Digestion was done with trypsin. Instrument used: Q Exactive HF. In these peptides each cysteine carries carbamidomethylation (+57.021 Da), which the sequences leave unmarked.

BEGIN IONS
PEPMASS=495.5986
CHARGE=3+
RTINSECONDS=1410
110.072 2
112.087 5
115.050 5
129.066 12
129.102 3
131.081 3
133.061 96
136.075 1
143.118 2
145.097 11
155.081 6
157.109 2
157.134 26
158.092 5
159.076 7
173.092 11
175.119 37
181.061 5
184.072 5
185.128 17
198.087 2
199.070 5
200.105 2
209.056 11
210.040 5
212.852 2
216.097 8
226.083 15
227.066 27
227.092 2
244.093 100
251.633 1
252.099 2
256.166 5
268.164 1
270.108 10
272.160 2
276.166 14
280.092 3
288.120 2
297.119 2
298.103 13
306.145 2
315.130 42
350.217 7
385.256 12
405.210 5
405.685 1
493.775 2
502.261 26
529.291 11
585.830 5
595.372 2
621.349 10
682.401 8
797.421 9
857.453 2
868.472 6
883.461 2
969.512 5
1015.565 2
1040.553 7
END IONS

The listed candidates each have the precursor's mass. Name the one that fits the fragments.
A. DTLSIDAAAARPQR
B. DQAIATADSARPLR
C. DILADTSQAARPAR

Select B (DQAIATADSARPLR). Matched fragment ions of the b and y series: 1 for A, 9 for B and 1 for C.

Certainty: 0.99
Assigned peaks: 112.09 imm. R-NH3, 131.08 internal-SA-CO, 145.10 internal-AT-CO, 155.08 internal-AT-H2O, 157.11 y1-H2O, 157.13 internal-AI-CO, 158.09 y1-NH3, 159.08 internal-SA, 173.09 internal-AT, 175.12 y1, 185.13 internal-AI, 200.11 internal-QA, 216.10 a2, 226.08 b2-H2O, 227.07 b2-NH3, 244.09 b2, 256.17 internal-AIA, 270.11 internal-TAD-H2O, 288.12 internal-TAD, 297.12 b3-H2O, 298.10 b3-NH3, 315.13 b3, 350.22 y6++, 385.26 y3, 493.78 y9++, 529.29 y10++, 585.83 y11++, 595.37 y5-NH3, 621.35 y12++, 682.40 y6-NH3, 797.42 y7-NH3, 868.47 y8-NH3, 969.51 y9-NH3, 1040.55 y10-NH3